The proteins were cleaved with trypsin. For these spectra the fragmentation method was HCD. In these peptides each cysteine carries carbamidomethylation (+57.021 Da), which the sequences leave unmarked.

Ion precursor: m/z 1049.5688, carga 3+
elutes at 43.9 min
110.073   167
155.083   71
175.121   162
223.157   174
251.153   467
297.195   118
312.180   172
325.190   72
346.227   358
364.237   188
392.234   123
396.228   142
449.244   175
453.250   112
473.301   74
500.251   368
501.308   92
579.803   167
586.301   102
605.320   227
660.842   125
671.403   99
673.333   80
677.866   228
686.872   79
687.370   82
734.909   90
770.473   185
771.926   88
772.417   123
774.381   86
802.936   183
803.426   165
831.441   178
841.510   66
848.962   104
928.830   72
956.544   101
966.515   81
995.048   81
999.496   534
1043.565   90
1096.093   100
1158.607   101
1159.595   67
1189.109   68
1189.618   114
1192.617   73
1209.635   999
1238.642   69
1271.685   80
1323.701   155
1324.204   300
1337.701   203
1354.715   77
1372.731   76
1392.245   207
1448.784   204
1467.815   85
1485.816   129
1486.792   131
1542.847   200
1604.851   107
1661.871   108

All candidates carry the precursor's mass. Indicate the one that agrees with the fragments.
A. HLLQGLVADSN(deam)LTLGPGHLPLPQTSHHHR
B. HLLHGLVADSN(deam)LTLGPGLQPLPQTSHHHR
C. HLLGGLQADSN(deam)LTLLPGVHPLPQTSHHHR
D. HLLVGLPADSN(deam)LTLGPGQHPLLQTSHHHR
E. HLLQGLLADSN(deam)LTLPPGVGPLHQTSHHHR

It is B, HLLHGLVADSN(deam)LTLGPGLQPLPQTSHHHR.

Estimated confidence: firm, 99%
Fragment assignments: 110.073 = imm. H, 155.083 = internal GP, 175.121 = y1, 223.157 = a2, 251.153 = b2, 312.180 = y2, 325.190 = internal LGPG, 346.227 = b3-18, 364.237 = b3, 396.228 = internal PGLQ, 449.244 = y3, 500.251 = y8^2+, 579.803 = b11^2+, 586.301 = y4, 605.320 = y10^2+, 660.842 = y11-17^2+, 671.403 = b6, 673.333 = y5, 677.866 = b13-18^2+, 686.872 = b13^2+, 687.370 = b13^2+ 13C, 734.909 = b14-17^2+, 770.473 = b7, 771.926 = b15^2+, 774.381 = y6, 802.936 = y14^2+, 831.441 = y15^2+, 841.510 = b8, 848.962 = b17^2+, 956.544 = b9, 995.048 = y18^2+, 999.496 = y8, 1043.565 = b10, 1096.093 = y20^2+, 1158.607 = b11, 1189.109 = y22^2+, 1189.618 = y22^2+ 13C, 1192.617 = y10-17, 1209.635 = y10, 1238.642 = y23^2+, 1271.685 = b12, 1323.701 = y25^2+, 1324.204 = y25^2+ 13C, 1337.701 = y11, 1354.715 = b13-18, 1372.731 = b13, 1392.245 = y26^2+, 1448.784 = y27^2+, 1467.815 = b14-18, 1485.816 = b14, 1486.792 = b28^2+, 1542.847 = b15, 1604.851 = y14, 1661.871 = y15